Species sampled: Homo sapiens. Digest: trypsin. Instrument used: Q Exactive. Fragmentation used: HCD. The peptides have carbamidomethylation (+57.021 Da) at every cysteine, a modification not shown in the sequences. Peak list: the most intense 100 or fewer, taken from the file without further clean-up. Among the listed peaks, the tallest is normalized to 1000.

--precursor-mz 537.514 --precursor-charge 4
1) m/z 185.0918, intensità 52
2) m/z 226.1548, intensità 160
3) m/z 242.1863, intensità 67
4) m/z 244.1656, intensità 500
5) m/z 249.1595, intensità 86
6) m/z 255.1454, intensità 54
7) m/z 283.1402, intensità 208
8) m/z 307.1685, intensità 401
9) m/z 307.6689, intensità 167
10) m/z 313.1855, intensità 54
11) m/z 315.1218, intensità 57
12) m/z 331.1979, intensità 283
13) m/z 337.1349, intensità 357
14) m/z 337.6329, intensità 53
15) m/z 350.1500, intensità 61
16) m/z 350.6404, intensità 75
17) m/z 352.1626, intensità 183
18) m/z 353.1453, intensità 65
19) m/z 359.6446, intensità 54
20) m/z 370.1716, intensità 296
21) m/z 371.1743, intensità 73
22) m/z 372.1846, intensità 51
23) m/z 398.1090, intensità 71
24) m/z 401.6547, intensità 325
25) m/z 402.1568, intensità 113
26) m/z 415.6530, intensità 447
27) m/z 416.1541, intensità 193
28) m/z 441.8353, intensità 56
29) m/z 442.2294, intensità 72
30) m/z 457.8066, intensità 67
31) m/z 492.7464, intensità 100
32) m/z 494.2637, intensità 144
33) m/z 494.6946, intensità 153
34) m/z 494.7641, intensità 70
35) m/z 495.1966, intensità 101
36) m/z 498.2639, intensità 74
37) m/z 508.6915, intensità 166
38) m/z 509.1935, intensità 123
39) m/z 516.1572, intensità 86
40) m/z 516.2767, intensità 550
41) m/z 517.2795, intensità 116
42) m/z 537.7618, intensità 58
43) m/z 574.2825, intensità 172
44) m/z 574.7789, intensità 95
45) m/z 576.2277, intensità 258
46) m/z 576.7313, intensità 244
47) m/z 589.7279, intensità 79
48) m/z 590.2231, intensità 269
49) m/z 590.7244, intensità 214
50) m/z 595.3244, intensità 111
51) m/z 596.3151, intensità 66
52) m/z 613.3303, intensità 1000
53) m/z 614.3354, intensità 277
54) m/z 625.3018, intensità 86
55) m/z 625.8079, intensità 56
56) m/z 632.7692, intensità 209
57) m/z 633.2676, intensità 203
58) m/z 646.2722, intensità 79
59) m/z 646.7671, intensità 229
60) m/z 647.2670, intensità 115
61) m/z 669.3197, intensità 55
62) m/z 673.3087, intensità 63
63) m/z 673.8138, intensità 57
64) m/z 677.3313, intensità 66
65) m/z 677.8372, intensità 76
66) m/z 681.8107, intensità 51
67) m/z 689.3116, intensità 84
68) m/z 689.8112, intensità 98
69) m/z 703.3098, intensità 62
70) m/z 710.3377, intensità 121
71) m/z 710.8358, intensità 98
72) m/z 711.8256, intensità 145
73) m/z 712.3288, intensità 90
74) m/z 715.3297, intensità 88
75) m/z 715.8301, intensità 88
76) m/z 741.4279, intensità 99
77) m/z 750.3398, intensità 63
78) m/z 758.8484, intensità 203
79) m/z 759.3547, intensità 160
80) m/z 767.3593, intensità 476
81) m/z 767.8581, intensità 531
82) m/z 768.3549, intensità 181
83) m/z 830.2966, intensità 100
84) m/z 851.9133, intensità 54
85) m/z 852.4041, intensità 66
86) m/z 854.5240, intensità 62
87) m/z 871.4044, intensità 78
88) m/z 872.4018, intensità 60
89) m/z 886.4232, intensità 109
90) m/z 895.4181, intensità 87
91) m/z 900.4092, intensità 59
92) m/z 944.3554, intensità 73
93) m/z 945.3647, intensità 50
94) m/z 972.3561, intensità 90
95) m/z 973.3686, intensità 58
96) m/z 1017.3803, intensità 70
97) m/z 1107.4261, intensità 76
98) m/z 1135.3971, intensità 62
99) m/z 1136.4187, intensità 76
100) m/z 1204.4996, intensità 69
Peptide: KPRCGVPDSGGFM(+31.99)LTPGNPK (confidence 0.25); KPRCGVPDSGGFM(+31.99)LPTGNPK (confidence 0.05); other (confidence 0.70)
Peak labels under the best match: 226.15 is b2 | 244.17 is y2 | 307.17 is y6²⁺ | 307.67 is y6²⁺ iso1 | 370.17 is int TPGN | 371.17 is int TPGN iso1 | 595.32 is y6-H2O | 613.33 is y6 | 614.34 is y6 iso1 | 758.85 is b14-H2O²⁺ | 759.35 is b14-H2O²⁺ iso1 | 767.86 is b14²⁺ | 768.35 is b14²⁺ iso1 | 886.42 is b17-H2O²⁺ | 895.42 is b17²⁺